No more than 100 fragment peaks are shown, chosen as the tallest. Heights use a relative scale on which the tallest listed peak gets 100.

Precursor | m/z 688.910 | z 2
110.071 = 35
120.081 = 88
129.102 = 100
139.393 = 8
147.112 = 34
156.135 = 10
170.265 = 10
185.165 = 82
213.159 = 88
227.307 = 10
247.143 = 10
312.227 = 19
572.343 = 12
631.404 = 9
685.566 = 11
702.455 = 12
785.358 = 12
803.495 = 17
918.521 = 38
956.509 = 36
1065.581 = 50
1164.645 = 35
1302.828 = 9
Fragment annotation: 147.112 -> y1 +K | 803.495 -> y7 | 918.521 -> y8 +D | 1065.581 -> y9 +F | 213.159 -> b2 +LV | 312.227 -> b3 +V | 129.102 -> y1-H2O | 185.165 -> a2 | 247.143 -> VF internal | 120.081 -> immonium F
Matches: {"LVVFDTSLQVKK": "confident, 99%"}
PTMs: none; Formula: C64H109N15O18; Matched intensity: 72%; Cleavages seen: 5 of 11; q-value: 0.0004; Observed mass: 1375.805 Da

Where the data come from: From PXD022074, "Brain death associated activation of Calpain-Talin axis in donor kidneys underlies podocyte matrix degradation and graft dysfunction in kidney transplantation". The sample was sourced from Homo sapiens. Sample details: run type: fraction series; material: kidney cortex biopsy, pooled; fraction: gel slice 16. Proteolytic enzyme: trypsin. Instrument: Q Exactive HF.